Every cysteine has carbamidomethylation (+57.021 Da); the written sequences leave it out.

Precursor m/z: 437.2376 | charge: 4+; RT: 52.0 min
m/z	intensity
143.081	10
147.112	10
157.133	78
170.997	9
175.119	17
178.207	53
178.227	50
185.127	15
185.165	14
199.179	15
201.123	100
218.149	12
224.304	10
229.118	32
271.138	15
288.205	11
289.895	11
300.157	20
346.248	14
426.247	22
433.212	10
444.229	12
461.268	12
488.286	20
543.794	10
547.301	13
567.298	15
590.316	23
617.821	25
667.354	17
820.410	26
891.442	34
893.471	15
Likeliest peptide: AIDLVTK[GG]ATEEDKAK
Certainty: 99%
Could also be: none
PTMs: a diglycine remnant of ubiquitin on K7 | Chemical formula: C74H128N20O28 | Error: +0.3 ppm | Bonds covered: 12 of 14 | Source protein: Vacuolar protein sorting-associated protein 4A (VPS4A, Q9UN37) | Taxon: Homo sapiens | Observed mass: 1744.921 Da | Residues whose order the peaks leave open: A1-I2, T9-E10
Labelled peaks:
147.112 y1+
157.133 a2+
185.127 b2+
201.123 y2-NH3+
218.149 y2+
229.118 internal-ID
300.157 b3+
346.248 y3+
461.268 y4+
567.298 y9++
590.316 y5+
617.821 y10++
667.354 y11++
820.410 y7+
891.442 y8+

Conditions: The sample derives from Homo sapiens. Experimental condition: strain: HEK293T; material: cells; genotype: mysterin RING finger mutant (H4014N) overexpression; extract: K-ε-GG ubiquitin remnant peptide enrichment. Proteolysis was carried out with trypsin. Setup: Orbitrap Fusion Lumos, HCD.